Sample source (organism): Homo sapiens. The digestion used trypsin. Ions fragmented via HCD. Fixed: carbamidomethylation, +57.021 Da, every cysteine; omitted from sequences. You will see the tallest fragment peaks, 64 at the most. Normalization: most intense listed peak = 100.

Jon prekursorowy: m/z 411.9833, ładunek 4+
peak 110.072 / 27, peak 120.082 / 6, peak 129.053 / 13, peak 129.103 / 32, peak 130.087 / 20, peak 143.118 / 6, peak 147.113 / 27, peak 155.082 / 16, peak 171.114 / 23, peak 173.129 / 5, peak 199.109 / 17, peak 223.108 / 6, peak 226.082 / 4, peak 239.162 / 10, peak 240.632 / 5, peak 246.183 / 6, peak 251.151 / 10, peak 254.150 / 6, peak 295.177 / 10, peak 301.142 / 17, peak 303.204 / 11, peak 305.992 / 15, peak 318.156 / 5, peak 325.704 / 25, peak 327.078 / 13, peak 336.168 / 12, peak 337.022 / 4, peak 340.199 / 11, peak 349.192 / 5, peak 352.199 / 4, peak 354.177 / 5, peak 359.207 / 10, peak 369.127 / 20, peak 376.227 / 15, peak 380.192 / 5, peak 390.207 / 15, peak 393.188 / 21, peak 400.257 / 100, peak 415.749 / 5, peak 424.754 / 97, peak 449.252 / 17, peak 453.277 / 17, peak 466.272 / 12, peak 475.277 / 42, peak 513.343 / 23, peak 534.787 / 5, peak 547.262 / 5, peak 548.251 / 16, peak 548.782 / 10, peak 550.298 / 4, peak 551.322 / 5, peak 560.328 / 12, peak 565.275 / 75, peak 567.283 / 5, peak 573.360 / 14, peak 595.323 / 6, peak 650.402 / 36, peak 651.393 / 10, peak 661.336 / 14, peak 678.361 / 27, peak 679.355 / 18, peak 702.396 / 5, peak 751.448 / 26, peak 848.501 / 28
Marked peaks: 147.113: y1, 246.183: y2, 303.204: y3, 400.257: y4, 513.343: y5, 650.402: y6, 325.704: y6^2, 751.448: y7, 376.227: y7^2, 848.501: y8, 424.754: y8^2, 475.277: y9^2, 560.328: y11^2, 129.103: y1-H2O, 130.087: y1-NH3, 415.749: y8-H2O^2, 466.272: y9-H2O^2, 551.322: y11-H2O^2, 226.082: b2-H2O, 354.177: b3-H2O, 565.275: b6-H2O, 678.361: b7-H2O, 390.207: b8-H2O^2, 143.118: int. GL-CO, 155.082: int. GP, 171.114: int. GL, 199.109: int. TP, 251.151: int. HL, 254.150: int. PGV, 318.156: int. PTH-H2O, 336.168: int. PTH, 340.199: int. KGPG, 352.199: int. THL, 449.252: int. PTHL, 110.072: immonium H
Best match: ENKGPGLTPTHLPGVK
Confidence in the match: very strong, 99%
Elemental formula: C73H121N21O22 | Explained intensity: 73% | From protein: 5-hydroxytryptamine receptor 3E (HTR3E, A5X5Y0) | Measured neutral mass: 1643.904 Da | Order not fixed by the main ion series: E1-P5, G6-L7